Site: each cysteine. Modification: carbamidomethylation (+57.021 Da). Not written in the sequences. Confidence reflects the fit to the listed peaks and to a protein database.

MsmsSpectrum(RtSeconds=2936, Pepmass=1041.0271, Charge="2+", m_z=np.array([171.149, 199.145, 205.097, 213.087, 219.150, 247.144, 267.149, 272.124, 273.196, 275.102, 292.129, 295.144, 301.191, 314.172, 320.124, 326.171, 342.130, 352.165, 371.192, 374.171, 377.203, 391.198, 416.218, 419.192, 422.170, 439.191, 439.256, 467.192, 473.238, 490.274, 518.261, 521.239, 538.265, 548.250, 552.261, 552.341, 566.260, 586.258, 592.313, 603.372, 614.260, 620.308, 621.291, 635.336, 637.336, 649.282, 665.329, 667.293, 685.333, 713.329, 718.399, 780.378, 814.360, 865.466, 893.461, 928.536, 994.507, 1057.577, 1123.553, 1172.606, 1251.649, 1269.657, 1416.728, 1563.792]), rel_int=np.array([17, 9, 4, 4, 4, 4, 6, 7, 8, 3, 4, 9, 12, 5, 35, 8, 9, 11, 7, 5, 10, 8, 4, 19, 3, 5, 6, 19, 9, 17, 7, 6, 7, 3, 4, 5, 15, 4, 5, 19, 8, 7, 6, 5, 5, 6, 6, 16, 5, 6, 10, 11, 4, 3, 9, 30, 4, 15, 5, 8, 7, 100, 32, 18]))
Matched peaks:
m/z 171.15: a2
m/z 199.15: b2
m/z 205.10: internal GF
m/z 213.09: internal PD
m/z 267.15: internal FF-CO
m/z 272.12: internal VDG
m/z 295.14: internal FF
m/z 314.17: b3
m/z 320.12: internal DGF
m/z 326.17: internal PLD
m/z 342.13: internal PDE
m/z 352.17: internal GFF
m/z 371.19: b4
m/z 377.20: y3
m/z 419.19: internal VDGF
m/z 439.26: internal PLDL
m/z 467.19: internal DGFF
m/z 518.26: b5
m/z 552.34: internal PLDLL
m/z 603.37: y5
m/z 635.34: y11++
m/z 637.34: a6
m/z 665.33: b6
m/z 667.29: internal PDEPLD
m/z 718.40: y6
m/z 928.54: y8
m/z 1057.58: y9
m/z 1172.61: y10
m/z 1251.65: y11-H2O
m/z 1269.66: y11
m/z 1416.73: y12
m/z 1563.79: y13
Proposed sequence: VVDGFFFPDEPLDLLTEK, 99%
Calculated mass: 2080.0405 Da; Error: -0.4 ppm; Share of listed intensity explained: 69%; Stretches of unproven order: P11-L12, T16-K18

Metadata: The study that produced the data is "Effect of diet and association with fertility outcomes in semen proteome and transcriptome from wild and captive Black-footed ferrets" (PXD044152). Species of origin: Mustela nigripes. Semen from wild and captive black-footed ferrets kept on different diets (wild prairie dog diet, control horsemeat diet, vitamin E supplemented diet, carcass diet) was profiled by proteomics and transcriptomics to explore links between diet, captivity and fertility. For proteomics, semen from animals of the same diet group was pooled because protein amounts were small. The sample: material: semen (pooled by diet group); method: C18 nanoLC 60 min, Orbitrap Exploris 480, data-dependent acquisition. enzyme=trypsin.